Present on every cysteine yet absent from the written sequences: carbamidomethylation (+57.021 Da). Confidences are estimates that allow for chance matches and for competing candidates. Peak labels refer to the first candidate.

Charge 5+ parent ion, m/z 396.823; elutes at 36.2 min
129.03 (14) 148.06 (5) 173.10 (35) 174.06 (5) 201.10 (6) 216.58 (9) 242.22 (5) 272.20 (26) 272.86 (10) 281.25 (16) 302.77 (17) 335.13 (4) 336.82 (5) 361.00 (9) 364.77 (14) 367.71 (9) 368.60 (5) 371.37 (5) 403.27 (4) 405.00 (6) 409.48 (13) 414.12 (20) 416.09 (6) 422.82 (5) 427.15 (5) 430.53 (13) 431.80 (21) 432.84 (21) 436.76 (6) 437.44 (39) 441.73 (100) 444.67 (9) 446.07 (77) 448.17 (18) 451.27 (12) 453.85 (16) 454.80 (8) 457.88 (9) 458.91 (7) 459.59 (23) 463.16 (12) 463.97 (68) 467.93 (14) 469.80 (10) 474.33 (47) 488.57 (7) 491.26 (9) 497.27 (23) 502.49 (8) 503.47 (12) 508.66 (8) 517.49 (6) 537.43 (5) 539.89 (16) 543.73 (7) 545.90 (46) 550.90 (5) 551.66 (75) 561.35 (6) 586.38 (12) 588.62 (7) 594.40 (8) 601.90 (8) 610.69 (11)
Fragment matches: 148.06 is y1 | 561.35 is y4 | 201.10 is b2 | 503.47 is b8²⁺ | 610.69 is b10²⁺ | 173.10 is a2 | 474.33 is b12³⁺ or b4-H2O
Top candidate: SLKYTQRKLTAEERKE (99%)
Formula: C85H146N26O28
Explained intensity: 11%
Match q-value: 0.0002
Protein match: Large ribosomal subunit protein uL18B (rpl502, O74306)
Residues: 267-282
Protein's organism: Schizosaccharomyces pombe
Measured neutral mass: 1979.079 Da
Order not shown by the fragments: S1-L2, K3-K8, L9-T10, A11-E12, E13-K15

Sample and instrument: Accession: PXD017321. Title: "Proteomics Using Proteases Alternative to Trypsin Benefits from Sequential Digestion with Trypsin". Origin (species): Schizosaccharomyces pombe OY26. Experimental condition: strain: oy26; material: whole cell lysate; extract: in-gel digest with GluC. The sample was digested using Glu-C. For these measurements the instrument was LTQ Orbitrap Elite and fragmentation was done by CID. Expect fragment mass errors of up to 0.5 m/z.